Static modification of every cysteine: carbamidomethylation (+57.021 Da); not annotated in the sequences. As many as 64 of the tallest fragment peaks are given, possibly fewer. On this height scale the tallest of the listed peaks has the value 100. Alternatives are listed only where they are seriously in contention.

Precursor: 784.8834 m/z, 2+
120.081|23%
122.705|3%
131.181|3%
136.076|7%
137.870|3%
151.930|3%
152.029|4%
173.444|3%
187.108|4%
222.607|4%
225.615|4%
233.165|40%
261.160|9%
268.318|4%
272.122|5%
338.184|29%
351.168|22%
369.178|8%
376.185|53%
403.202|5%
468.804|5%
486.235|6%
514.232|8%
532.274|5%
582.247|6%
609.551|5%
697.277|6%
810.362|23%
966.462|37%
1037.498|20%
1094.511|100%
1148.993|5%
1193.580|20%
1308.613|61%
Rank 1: FIDVGAGVIDEDYR (99%)
Mods: none
Calculated mass: 1567.7518 Da
Mass error: +0.3 ppm
Cleavages seen: 9 of 13
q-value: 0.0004
Observed mass: 1567.752 Da
Fragment annotation:
- 1094.511: y10
- 1308.613: y12
- 376.185: b3
- 233.165: a2
- 966.462: y8
- 338.184: y2
- 120.081: Imm-F
- 810.362: y6
- 1193.580: y11
- 1037.498: y9
- 261.160: b2
- 136.076: Imm-Y
- 582.247: y4
- 697.277: y5
- 272.122: int DVG
- 532.274: b5

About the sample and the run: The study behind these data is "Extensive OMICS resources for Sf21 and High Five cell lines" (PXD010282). The study covers Spodoptera frugiperda and Trichoplusia ni. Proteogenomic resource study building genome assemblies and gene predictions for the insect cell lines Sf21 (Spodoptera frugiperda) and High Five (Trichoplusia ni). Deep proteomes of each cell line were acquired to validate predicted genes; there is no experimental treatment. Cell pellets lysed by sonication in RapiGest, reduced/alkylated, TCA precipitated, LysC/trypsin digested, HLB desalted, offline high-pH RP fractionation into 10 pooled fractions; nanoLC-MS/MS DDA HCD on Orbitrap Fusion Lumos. Sample details: strain: High Five; material: cells; extract: tryptic peptides, high pH reversed-phase prefractionated; method: MaxQuant Andromeda peak list, HCD FTMS. Digestion enzyme: trypsin. The software merged each recognised isotope cluster into one peak at charge 1.